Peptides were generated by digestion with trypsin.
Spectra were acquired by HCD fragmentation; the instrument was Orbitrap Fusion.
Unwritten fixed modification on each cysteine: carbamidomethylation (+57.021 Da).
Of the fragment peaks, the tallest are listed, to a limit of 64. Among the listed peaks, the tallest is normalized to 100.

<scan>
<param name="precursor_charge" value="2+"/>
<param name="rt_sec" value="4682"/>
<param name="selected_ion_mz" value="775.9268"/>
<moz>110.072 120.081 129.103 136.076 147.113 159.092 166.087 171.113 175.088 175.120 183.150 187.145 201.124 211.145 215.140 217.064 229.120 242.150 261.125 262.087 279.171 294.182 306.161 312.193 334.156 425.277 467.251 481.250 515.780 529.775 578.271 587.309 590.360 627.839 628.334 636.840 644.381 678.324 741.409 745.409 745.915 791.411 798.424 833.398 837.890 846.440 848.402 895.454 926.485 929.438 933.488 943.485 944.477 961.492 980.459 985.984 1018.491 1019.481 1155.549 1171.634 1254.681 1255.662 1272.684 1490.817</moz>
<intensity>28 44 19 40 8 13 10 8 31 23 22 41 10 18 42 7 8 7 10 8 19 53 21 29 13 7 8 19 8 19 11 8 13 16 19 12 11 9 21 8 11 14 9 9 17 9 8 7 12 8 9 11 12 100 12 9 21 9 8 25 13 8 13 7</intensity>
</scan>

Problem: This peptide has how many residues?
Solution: Its length is 13 residues.

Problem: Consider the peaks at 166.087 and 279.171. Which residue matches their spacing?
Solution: A difference of 113.084 is observed; it matches leucine or isoleucine (L/I), residue mass 113.084.

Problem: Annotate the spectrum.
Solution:
ion	m/z
y1	166.087
y2	279.171
y5	590.360
b4	481.250
b6	741.409
b7	798.424
b8	961.492
b9²⁺	529.775
b10	1171.634
b11	1272.684
b11²⁺	636.840
b8-H2O	943.485
b8-NH3	944.477
b11-H2O	1254.681
b11-NH3	1255.662
b11-H2O²⁺	627.839
b11-NH3²⁺	628.334
int. IG	171.113
int. PI-CO	183.150
int. IT-CO	187.145
int. PI	211.145
int. IT	215.140
int. YP	261.125
int. PIT-H2O	294.182
int. PIT	312.193
int. PITL	425.277
H immonium	110.072
F immonium	120.081
Y immonium	136.076

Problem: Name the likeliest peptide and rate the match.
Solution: KHSQFIGYPITLF
Confidence in the match: secure